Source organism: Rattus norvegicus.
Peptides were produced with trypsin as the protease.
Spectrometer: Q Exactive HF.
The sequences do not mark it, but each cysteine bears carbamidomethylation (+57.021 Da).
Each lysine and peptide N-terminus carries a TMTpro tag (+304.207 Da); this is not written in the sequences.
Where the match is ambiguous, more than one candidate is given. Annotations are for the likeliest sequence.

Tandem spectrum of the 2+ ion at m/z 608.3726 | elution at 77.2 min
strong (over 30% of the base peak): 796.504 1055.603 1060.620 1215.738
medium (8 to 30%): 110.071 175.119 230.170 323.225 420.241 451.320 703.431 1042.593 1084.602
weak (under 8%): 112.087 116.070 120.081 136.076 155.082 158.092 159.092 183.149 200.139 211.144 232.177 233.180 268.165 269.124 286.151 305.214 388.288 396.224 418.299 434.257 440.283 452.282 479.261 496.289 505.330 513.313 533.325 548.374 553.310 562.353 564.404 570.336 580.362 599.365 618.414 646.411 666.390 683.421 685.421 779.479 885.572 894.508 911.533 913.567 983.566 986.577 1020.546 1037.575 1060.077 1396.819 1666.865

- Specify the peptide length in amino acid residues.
  It has 8 residues.

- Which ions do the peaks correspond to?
  175.12 = y1+ +R, 513.31 = y4+ +PLQ, 570.34 = y5+ +G, 683.42 = y6+ +L, 796.50 = y7+ +L, 420.24 = b1+ +D, 533.33 = b2+ +L, 646.41 = b3+ +L, 703.43 = b4+ +G, 913.57 = b6+ +PL, 158.09 = y1-NH3+, 286.15 = y2-NH3+, 496.29 = y4-NH3+, 553.31 = y5-NH3+, 666.39 = y6-NH3+, 779.48 = y7-NH3+, 685.42 = b4-H2O+, 505.33 = a2+, 618.41 = a3+, 885.57 = a6+, 599.37 = p-H2O++, 1215.74 = p+, 268.17 = int(LGP), 396.22 = int(GPLQ), 112.09 = imm. R-NH3, 305.21 = tag ion

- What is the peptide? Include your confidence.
  DLLGPLQR
ID confidence: high, 99%
Next best: none in contention

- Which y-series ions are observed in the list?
  y1, y4, y5, y6 and y7.

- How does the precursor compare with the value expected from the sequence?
  Since the calculated m/z is 608.3727, the error works out to -0.1 ppm.

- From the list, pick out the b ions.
  b1, b2, b3, b4 and b6.